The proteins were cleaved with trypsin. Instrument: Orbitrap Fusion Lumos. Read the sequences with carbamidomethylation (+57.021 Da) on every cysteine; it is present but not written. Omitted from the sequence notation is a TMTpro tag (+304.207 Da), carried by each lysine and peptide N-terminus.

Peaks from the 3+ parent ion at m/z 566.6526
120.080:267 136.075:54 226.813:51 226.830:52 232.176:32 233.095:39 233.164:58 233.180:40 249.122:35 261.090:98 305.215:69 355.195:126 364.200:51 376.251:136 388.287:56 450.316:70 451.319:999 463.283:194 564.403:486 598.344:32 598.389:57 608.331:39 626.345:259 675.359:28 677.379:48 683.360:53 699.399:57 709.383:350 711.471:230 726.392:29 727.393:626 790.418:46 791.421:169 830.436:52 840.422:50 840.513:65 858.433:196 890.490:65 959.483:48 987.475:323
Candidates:
  ASYTMEFLK 0.99
Modifications: only the fixed ones
Formula: C66[13C]14H126N12[15N]4O21S
Calculated mass: 1696.9355 Da
Mass error: +0.3 ppm
Observed mass: 1696.936 Da
Residues whose order the peaks leave open: none
Annotated peaks: {"y1": 451.319, "b4": 727.393, "y2": 564.403, "b4-H2O": 709.383, "b6": 987.475, "imm(F)": 120.080, "b3": 626.345, "y3": 711.471, "b5": 858.433, "b2": 463.283, "b1": 376.251, "int(ME)": 261.090, "whole tag": 305.215, "y4": 840.513, "a4": 699.399, "imm(Y)": 136.075, "a5": 830.436, "b5-H2O": 840.422, "a6": 959.483, "b3-H2O": 608.331, "int(TM)": 233.095, "a3": 598.344}